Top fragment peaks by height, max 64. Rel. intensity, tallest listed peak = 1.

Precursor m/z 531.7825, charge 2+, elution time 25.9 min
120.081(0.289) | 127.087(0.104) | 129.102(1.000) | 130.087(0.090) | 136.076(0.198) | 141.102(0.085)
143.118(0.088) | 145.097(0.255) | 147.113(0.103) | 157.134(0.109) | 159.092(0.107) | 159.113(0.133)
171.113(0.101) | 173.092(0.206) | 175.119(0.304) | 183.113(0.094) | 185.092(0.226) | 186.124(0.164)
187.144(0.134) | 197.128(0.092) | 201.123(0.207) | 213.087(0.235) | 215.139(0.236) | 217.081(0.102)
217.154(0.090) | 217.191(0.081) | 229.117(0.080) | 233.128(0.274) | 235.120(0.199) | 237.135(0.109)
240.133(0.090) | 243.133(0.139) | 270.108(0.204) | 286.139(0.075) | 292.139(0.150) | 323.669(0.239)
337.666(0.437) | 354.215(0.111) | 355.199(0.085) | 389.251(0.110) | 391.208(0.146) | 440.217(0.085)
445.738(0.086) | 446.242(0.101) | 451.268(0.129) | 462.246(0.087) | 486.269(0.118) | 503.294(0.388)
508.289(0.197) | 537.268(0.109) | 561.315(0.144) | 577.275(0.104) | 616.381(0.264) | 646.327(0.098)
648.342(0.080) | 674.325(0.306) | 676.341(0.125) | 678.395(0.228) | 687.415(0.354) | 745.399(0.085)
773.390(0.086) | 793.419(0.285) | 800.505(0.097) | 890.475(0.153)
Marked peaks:
217.154 → y2+
354.215 → y3+
451.268 → y4+
508.289 → y5+
678.395 → y7+
793.419 → y8+
890.475 → y9+
445.738 → y9++
173.092 → b2+
537.268 → b6-H2O+
145.097 → a2+
Plausible peptides:
1. ATPDGLGPHVV - near certain, 99%
PTMs: none
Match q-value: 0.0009
Source protein: alcohol dehydrogenase (AA0117_g6500, A0A177DK14)
Residues: 237-247
Residues whose order the peaks leave open: A1-T2, G5-L6

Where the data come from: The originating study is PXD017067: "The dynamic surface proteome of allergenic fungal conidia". Recorded for this sample: organism: Alternaria alternata; material: resting conidia. Enzyme used for proteolysis: trypsin. Measurements were performed with Q Exactive as the instrument.